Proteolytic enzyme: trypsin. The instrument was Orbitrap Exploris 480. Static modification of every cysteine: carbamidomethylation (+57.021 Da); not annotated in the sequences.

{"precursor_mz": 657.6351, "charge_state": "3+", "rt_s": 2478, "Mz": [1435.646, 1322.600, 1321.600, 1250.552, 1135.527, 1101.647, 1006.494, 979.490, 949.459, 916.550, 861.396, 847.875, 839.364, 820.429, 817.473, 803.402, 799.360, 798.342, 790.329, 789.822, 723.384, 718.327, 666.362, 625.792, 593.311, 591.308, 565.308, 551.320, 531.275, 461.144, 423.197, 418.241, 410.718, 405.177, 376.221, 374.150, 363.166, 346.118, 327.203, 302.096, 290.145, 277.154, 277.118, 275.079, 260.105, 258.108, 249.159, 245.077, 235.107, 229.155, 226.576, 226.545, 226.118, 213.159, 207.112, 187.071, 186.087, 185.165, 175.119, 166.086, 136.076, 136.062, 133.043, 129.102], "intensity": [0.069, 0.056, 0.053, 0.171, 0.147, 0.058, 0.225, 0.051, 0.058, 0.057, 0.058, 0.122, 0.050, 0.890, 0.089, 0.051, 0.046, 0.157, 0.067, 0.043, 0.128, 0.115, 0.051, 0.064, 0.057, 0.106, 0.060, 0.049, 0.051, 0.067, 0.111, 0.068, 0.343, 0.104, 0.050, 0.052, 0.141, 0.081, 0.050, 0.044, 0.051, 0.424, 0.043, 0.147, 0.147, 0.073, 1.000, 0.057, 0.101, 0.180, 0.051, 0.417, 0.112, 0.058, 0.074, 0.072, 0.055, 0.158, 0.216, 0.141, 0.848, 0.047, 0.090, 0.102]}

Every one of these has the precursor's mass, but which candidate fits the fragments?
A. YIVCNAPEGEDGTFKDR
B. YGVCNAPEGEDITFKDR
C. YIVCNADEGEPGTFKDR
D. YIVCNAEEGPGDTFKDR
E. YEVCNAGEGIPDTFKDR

Answer: C
The matched b and y ions number 15 for A, 5 for B, 20 for C, 14 for D and 5 for E.

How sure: confident, 99%
Peaks accounted for:
  133.043 immonium C(cam)
  136.076 immonium Y
  175.119 y1
  185.165 int(IV-CO)
  186.087 int(NA)
  187.071 int(AD)
  213.159 int(IV)
  245.077 int(DE)
  249.159 a2
  260.105 int(VC)
  275.079 int(CN)
  277.154 b2
  290.145 y2
  302.096 int(DEG)
  346.118 int(CNA)
  374.150 int(VCN)
  376.221 b3
  410.718 y7++
  418.241 y3
  461.144 int(CNAD)
  565.308 y4
  625.792 y11++
  666.362 y5
  718.327 y13++
  723.384 y6
  789.822 y14-NH3++
  790.329 y14-NH3++ isotope
  798.342 y14++
  803.402 y7-NH3
  820.429 y7
  839.364 y15-NH3++
  847.875 y15++
  949.459 y8
  1006.494 y9
  1135.527 y10
  1250.552 y11
  1321.600 y12
  1322.600 y12 isotope
  1435.646 y13